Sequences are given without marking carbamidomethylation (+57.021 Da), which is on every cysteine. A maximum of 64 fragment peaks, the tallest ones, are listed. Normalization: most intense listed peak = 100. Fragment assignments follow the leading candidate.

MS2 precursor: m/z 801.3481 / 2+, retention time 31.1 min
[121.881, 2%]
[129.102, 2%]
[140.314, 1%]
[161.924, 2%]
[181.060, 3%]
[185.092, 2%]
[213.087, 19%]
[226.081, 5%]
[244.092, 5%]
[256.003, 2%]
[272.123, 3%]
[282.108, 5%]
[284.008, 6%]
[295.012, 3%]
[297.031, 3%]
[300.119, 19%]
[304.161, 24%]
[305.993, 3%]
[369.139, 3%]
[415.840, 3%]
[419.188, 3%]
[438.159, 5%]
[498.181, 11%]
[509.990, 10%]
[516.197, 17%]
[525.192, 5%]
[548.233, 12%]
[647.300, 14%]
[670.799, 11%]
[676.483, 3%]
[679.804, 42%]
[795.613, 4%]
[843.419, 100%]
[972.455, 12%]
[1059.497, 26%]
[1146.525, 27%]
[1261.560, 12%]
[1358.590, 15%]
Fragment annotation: y(2) at 304.161; y(3) at 419.188; y(4) at 548.233; y(5) at 647.300; y(7) at 843.419; y(8) at 972.455; y(9) at 1059.497; y(10) at 1146.525; y(11) at 1261.560; y(12) at 1358.590; y(12)++ at 679.804; b(2) at 244.092; y(12)-H2O++ at 670.799; b(2)-H2O at 226.081; b(4)-H2O at 438.159; b(5)-H2O at 525.192; int(PD-CO) at 185.092; int(PD) at 213.087; int(PDS-H2O) at 282.108; int(PDS) at 300.119
Putative peptide: ENPDSSEPVVEDER
P(correct): 99%
PTMs: none
Molecular formula: C64H100N18O30
Monoisotopic mass: 1600.6853 Da
Matched intensity: 82%
Protein match: Aspartyl/asparaginyl beta-hydroxylase (ASPH, Q12797)
Precursor neutral mass: 1600.682 Da
Order not fixed by the main ion series: E1-N2, P8-V9, E13-R14

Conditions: Organism: Homo sapiens. Method used for fragmentation: HCD.